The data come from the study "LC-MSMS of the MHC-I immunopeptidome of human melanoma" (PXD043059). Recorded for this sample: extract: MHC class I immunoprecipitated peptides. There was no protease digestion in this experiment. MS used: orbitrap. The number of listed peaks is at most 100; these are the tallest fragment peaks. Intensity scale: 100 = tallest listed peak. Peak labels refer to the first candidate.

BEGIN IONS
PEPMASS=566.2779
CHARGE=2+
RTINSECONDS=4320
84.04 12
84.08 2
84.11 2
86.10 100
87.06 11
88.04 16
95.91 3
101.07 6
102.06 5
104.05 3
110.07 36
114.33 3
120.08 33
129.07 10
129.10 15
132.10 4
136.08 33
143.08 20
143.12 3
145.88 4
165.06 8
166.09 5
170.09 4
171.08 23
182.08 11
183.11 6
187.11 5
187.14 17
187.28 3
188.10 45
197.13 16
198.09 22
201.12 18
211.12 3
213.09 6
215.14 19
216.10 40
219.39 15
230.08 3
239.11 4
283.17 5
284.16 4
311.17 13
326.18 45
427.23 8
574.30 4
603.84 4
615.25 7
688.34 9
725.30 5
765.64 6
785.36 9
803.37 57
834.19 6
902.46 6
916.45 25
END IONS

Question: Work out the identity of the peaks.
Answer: y1 +L = 132.10, y3 +HG = 326.18, y4 +T = 427.23, y5 +F = 574.30, y6 +N = 688.34, y7 +D = 803.37, y8 +I = 916.45, b2 +NT = 216.10, y7-H2O = 785.36, b2-H2O = 198.09, b3-H2O = 311.17, a1 = 87.06, a2 = 188.10, TI-CO internal = 187.14, TI-H2O internal = 197.13, TI internal = 215.14, DN internal = 230.08, TH internal = 239.11, Imm-L/I = 86.10, Imm-D = 88.04, Imm-H = 110.07, Imm-F = 120.08

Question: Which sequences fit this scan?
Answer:
1. NTIDNFTHGL (confidence 0.99)

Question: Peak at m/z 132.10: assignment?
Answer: The ion y1 accounts for m/z 132.10: the last residue (L), charge 1+.

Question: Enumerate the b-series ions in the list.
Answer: b2.

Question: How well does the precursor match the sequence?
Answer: The theoretical value, m/z 566.2751, yields a relative error of +5.0 ppm.

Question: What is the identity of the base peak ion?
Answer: m/z 86.10 is assigned as Imm-L/I, that is, the immonium ion of leucine or isoleucine.